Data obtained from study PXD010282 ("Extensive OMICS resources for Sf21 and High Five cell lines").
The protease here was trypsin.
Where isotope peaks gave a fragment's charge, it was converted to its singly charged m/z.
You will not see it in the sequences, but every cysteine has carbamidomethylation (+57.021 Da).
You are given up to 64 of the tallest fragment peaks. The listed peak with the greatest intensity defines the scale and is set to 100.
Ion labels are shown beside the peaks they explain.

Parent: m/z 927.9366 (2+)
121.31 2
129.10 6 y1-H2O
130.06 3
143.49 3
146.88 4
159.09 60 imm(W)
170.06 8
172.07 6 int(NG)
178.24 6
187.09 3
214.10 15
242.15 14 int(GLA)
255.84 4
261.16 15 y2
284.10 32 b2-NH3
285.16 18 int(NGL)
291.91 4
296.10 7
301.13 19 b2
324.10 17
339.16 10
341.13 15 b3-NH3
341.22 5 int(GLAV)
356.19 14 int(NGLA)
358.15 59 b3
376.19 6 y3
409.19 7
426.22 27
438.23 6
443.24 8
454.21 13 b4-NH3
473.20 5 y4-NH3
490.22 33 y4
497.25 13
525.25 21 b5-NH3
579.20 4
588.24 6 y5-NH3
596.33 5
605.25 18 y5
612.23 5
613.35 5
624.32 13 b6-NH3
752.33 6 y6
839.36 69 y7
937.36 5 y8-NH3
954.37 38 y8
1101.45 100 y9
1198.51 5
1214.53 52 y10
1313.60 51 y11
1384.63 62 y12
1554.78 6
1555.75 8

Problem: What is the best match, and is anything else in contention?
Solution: WNGLAVIFDSFDNDNK [99%]